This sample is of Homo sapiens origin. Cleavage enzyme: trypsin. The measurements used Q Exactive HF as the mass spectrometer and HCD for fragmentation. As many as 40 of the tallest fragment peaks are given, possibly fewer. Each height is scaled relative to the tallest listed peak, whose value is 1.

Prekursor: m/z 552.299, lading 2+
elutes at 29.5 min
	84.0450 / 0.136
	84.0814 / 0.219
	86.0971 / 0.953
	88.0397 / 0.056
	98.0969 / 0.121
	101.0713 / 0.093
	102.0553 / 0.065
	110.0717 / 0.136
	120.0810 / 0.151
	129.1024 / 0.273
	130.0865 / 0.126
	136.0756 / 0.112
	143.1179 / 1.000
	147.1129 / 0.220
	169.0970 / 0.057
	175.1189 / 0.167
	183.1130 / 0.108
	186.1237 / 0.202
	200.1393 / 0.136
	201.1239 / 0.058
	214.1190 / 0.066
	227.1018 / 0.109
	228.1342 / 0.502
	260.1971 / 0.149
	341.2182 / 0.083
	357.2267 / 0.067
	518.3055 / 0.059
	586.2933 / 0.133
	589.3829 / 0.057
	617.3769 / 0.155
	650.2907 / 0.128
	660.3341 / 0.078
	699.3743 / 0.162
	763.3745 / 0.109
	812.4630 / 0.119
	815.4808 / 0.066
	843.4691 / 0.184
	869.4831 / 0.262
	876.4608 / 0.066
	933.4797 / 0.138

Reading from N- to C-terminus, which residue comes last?
R, that is, arginine.

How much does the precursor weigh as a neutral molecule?
Multiplying (m/z − 1.00728) by 2 gives a neutral mass of 1102.583 Da.

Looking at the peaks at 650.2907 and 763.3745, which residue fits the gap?
The residue matching the gap of 113.0838 is leucine or isoleucine (L/I), residue mass 113.0841.

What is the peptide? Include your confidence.
[+57.0215]-IGLINDM[+15.9949]VR 85% or something else 15%

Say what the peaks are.
imm L/I 86.10, imm D 88.04, a1+ 143.12, y1+ 175.12, a2+ 200.14, b2+ 228.13, b3+ 341.22, y3-CH4SO+ 357.23, y5-CH4SO+ 586.29, y5+ 650.29, y6-CH4SO+ 699.37, y6+ 763.37, y7-CH4SO+ 812.46, y8-CH4SO+ 869.48, y7+ 876.46, y8+ 933.48

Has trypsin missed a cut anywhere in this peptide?
None present.

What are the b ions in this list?
b2 and b3.

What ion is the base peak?
m/z 143.1179 is assigned as a1+, that is, the first residue (I), charge 1+, minus CO.